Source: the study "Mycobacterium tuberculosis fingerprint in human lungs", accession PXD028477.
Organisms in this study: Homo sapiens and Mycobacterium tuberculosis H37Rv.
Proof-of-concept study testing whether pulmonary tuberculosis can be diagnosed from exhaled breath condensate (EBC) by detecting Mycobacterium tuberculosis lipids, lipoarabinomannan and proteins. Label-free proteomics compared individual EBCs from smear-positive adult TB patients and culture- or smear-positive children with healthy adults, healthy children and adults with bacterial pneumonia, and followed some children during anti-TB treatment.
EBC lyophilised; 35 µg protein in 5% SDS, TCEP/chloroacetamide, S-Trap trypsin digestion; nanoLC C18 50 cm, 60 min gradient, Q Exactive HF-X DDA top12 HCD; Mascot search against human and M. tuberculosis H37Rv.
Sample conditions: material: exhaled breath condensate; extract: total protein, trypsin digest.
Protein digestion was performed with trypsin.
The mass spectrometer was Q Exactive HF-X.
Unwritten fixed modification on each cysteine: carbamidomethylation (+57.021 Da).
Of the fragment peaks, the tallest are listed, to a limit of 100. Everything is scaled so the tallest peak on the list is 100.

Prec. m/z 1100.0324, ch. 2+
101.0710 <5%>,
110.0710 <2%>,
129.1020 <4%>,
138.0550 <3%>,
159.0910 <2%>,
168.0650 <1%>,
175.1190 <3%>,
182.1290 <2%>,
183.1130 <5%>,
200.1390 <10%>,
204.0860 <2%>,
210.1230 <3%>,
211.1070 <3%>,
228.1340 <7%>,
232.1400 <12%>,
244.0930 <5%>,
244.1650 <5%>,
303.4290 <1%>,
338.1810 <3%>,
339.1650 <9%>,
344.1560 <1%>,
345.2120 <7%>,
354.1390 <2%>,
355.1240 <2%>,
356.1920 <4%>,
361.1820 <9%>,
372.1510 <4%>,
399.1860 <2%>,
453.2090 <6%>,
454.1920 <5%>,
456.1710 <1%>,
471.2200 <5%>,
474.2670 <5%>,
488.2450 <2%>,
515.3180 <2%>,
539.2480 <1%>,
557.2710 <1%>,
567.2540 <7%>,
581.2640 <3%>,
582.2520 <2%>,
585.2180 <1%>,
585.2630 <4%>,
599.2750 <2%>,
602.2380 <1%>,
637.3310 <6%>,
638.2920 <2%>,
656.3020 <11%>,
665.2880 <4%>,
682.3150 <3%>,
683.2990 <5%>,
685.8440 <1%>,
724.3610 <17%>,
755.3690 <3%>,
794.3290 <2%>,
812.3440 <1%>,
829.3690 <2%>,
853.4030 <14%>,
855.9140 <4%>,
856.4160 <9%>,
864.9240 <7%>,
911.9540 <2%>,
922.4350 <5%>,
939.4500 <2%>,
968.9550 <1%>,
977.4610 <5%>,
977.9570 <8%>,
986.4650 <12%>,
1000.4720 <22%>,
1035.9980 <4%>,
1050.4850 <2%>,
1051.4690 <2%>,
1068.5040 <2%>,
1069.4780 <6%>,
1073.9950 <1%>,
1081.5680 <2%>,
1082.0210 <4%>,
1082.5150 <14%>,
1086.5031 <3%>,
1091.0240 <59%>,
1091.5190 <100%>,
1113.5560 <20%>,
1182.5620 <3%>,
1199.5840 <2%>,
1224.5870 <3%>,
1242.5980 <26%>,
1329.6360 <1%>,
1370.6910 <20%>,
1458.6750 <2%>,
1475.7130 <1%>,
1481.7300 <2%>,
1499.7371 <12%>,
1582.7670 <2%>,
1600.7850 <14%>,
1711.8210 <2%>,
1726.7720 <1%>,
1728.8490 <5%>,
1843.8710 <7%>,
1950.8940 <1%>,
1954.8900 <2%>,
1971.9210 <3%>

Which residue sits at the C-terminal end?
The residue is arginine (R).

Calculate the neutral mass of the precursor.
2198.050 Da, where the mass equals 2 times (m/z − 1.00728).

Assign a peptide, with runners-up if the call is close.
QVQDQTEKELFESYIEGR
Confidence: near certain, 99%

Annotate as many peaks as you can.
101.0710 (a1), 175.1190 (y1), 200.1390 (a2), 210.1230 (b2-H2O), 211.1070 (b2-NH3), 228.1340 (b2), 232.1400 (y2), 244.0930 (int. QD), 338.1810 (b3-H2O), 339.1650 (b3-NH3), 344.1560 (y3-NH3), 356.1920 (b3), 361.1820 (y3), 372.1510 (int. QDQ), 453.2090 (b4-H2O), 454.1920 (b4-NH3), 471.2200 (b4), 474.2670 (y4), 581.2640 (b5-H2O), 582.2520 (b5-NH3), 599.2750 (b5), 637.3310 (y5), 682.3150 (b6-H2O), 683.2990 (b6-NH3), 685.8440 (y11++), 724.3610 (y6), 812.3440 (b7-NH3), 829.3690 (b7), 853.4030 (y7), 855.9140 (y14-H2O++), 856.4160 (y14-NH3++), 864.9240 (y14++), 922.4350 (y15++), 939.4500 (b8-H2O), 977.4610 (y16-H2O++), 977.9570 (y16-NH3++), 986.4650 (y16++), 1000.4720 (y8), 1035.9980 (y17++), 1068.5040 (b9-H2O), 1069.4780 (b9-NH3), 1086.5031 (b9), 1091.0240 (p-H2O++), 1091.5190 (p-NH3++), 1113.5560 (y9), 1182.5620 (b10-NH3), 1199.5840 (b10), 1224.5870 (y10-H2O), 1242.5980 (y10), 1329.6360 (b11-NH3), 1370.6910 (y11), 1458.6750 (b12-NH3), 1475.7130 (b12), 1481.7300 (y12-H2O), 1499.7371 (y12), 1582.7670 (y13-H2O), 1600.7850 (y13), 1711.8210 (y14-NH3), 1728.8490 (y14), 1843.8710 (y15), 1950.8940 (b16-NH3), 1954.8900 (y16-NH3), 1971.9210 (y16)